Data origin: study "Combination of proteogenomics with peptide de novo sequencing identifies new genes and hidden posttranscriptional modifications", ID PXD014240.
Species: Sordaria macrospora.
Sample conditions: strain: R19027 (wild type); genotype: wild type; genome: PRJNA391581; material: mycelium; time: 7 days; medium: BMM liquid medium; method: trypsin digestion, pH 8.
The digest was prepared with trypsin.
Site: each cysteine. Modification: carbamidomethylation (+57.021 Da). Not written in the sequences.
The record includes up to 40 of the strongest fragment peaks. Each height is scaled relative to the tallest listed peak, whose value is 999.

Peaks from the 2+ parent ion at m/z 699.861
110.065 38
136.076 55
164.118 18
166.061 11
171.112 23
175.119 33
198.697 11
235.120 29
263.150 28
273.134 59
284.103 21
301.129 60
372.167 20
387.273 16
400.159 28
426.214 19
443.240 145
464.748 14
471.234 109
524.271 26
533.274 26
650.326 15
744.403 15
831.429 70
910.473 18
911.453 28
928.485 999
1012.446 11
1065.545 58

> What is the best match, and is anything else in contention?
VAYHPSNNELVR (99%)

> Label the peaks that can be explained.
136.08 [immonium Y], 171.11 [b2], 175.12 [y1], 235.12 [int HP], 273.13 [int YH-CO], 301.13 [int YH], 372.17 [int AYH], 387.27 [y3], 443.24 [a4], 464.75 [y8^2+], 471.23 [b4], 524.27 [y9-H2O^2+], 533.27 [y9^2+], 650.33 [y11^2+], 744.40 [y6], 831.43 [y7], 910.47 [y8-H2O], 911.45 [y8-NH3], 928.49 [y8], 1012.45 [b9], 1065.55 [y9]